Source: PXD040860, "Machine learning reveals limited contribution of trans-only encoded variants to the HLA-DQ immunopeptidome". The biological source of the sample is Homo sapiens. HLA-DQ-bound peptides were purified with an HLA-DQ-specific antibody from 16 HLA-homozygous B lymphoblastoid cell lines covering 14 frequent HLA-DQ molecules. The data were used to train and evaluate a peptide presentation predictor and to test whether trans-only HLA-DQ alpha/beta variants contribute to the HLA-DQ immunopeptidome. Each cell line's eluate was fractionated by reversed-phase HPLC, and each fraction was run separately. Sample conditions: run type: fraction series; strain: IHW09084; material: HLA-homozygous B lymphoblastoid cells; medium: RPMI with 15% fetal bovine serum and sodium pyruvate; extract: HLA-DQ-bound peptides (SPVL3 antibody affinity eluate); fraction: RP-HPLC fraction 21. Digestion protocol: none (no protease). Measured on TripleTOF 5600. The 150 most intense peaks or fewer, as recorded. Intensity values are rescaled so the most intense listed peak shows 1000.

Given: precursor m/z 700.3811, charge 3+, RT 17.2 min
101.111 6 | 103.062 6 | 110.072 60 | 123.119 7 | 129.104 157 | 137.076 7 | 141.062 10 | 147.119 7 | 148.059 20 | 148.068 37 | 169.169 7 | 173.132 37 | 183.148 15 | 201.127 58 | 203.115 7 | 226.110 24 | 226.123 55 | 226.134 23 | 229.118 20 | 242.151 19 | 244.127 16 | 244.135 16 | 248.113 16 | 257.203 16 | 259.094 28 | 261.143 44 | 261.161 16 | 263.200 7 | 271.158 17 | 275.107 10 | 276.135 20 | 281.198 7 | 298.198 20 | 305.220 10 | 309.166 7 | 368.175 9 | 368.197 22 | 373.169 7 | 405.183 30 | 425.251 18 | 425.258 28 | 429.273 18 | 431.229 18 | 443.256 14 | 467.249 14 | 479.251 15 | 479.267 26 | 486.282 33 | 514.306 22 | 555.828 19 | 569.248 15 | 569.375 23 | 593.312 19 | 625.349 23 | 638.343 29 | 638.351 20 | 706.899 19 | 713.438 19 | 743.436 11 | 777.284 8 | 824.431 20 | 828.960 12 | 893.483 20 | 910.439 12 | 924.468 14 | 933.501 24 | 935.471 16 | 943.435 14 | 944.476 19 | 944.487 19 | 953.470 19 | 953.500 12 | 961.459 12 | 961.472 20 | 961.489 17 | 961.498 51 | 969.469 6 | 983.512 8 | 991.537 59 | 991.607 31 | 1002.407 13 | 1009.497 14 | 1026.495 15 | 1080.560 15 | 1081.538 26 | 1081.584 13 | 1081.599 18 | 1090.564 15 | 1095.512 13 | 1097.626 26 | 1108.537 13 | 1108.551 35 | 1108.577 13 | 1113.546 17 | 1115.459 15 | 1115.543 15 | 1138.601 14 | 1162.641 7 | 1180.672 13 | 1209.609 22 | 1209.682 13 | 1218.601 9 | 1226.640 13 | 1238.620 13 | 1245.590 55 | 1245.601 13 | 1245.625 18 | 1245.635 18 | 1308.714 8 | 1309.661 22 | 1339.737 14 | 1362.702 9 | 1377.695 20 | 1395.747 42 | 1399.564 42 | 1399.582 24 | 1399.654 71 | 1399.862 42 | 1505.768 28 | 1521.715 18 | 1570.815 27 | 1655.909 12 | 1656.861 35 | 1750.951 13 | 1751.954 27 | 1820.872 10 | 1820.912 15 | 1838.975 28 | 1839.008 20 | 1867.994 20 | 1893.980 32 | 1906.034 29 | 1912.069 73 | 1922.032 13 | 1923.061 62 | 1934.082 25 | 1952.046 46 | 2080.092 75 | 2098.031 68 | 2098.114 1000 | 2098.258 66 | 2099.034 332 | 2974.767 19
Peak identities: 148.059 y1, 261.143 y2, 961.489 y8, 1108.551 y9, 1245.625 y10, 1656.861 y14, 638.351 y16+++, 443.256 b4, 514.306 b5, 1395.747 b12, 1751.954 b15, 1838.975 b16, 1952.046 b17, 944.476 y8-NH3, 425.251 b4-H2O, 625.349 b11-NH3++, 1934.082 b17-H2O, 110.072 imm H
Best candidate: ADKKAVIQHFQEKVESLE
Conf.: 90%
Elemental formula: C93H151N25O30
Theoretical neutral mass: 2098.1059 Da
Share of listed intensity explained: 11%
Cleavages seen: 10 of 17
Protein's organism: Homo sapiens
Stretches of unproven order: A1-D2, V6-Q8, Q11-E12, K13-E15